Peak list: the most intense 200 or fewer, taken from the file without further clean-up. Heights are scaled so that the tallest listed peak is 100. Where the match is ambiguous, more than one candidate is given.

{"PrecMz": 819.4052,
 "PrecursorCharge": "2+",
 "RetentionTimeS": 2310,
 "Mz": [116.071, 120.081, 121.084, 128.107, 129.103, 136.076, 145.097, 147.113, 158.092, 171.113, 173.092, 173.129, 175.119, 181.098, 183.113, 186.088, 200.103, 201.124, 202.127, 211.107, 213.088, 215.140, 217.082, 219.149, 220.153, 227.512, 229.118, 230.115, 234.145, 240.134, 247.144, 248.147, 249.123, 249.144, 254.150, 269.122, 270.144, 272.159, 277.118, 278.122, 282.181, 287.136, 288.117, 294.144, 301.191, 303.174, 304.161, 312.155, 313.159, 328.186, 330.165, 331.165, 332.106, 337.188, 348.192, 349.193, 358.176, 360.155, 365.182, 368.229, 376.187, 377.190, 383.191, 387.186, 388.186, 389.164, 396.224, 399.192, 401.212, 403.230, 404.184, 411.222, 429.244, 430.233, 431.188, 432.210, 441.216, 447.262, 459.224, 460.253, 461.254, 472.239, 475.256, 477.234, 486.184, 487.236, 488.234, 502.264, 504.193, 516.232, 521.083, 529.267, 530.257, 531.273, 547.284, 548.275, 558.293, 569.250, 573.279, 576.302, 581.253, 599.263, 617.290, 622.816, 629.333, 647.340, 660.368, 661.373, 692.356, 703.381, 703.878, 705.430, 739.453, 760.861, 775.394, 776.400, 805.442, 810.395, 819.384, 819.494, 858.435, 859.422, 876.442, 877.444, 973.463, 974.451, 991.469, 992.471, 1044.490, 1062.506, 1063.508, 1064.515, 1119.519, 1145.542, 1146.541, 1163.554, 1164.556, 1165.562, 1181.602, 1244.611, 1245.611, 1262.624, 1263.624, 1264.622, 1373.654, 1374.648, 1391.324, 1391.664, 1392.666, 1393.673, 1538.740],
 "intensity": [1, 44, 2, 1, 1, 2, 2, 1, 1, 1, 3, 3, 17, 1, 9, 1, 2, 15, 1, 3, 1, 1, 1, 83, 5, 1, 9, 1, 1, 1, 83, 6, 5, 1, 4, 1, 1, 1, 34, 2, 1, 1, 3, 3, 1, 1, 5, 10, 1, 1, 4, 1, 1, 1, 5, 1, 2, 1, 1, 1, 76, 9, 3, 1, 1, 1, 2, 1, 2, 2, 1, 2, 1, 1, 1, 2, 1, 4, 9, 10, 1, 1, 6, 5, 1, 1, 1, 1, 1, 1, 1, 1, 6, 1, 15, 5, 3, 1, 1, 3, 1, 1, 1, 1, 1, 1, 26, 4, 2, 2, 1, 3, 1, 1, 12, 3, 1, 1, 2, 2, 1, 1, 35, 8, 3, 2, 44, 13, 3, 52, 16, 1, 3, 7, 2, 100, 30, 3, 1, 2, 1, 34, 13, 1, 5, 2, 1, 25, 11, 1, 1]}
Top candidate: VFEVTADTDLSGVER
Confidence: 99%
Also possible: none in contention
Molecular formula: C70H112N18O27
Calculated mass: 1636.7944 Da
Error: +0.9 ppm
Explained intensity: 93%
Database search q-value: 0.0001
Source protein: Lipoprotein (MXAN_6367, Q1CYN2)
Protein's organism: Myxococcus xanthus
Precursor neutral mass: 1636.796 Da
Residues the ladder does not order: none
Peak assignments: 175.12: y1, 304.16: y2, 403.23: y3, 460.25: y4, 547.28: y5, 660.37: y6, 775.39: y7, 876.44: y8, 991.47: y9, 1062.51: y10, 1163.55: y11, 1262.62: y12, 1391.66: y13, 1538.74: y14, 247.14: b2, 376.19: b3, 475.26: b4, 576.30: b5, 647.34: b6, 158.09: y1-NH3, 287.14: y2-NH3, 529.27: y5-H2O, 530.26: y5-NH3, 858.44: y8-H2O, 859.42: y8-NH3, 973.46: y9-H2O, 974.45: y9-NH3, 487.24: y9-H2O 2+, 1044.49: y10-H2O, 1145.54: y11-H2O, 573.28: y11-H2O 2+, 1244.61: y12-H2O, 1373.65: y13-H2O, 760.86: y14-H2O 2+, 358.18: b3-H2O, 558.29: b5-H2O, 629.33: b6-H2O, 219.15: a2, 348.19: a3, 447.26: a4, 810.40: precursor-H2O 2+, 145.10: int TA-CO, 173.09: int TA, 173.13: int VT-CO, 183.11: int VT-H2O, 201.12: int VT, 211.11: int EV-H2O, 217.08: int DT, 229.12: int EV, 249.12: int FE-CO, 254.15: int VTA-H2O, 272.16: int VTA, 277.12: int FE, 288.12: int TAD, 312.16: int EVT-H2O, 330.17: int EVT, 387.19: int VTAD, 389.16: int TADT, 477.23: int FEVT, 120.08: Imm-F, 121.08: Imm-F isotope, 202.13: int VT isotope, 220.15: a2 isotope, 248.15: b2 isotope, 278.12: int FE isotope, 313.16: int EVT-H2O isotope, 349.19: a3 isotope, 377.19: b3 isotope, 388.19: int VTAD isotope, 461.25: y4 isotope, 661.37: y6 isotope, 776.40: y7 isotope, 877.44: y8 isotope, 992.47: y9 isotope, 1063.51: y10 isotope, 1064.52: y10 2nd isotope, 1146.54: y11-H2O isotope, 1164.56: y11 isotope, 1165.56: y11 2nd isotope, 1245.61: y12-H2O isotope, 1263.62: y12 isotope, 1264.62: y12 2nd isotope, 1374.65: y13-H2O isotope, 1392.67: y13 isotope, 1393.67: y13 2nd isotope

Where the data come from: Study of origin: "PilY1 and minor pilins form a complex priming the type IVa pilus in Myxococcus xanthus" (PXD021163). Organism of origin: Myxococcus xanthus DK 1622. Digested with trypsin. Recorded on Q Exactive.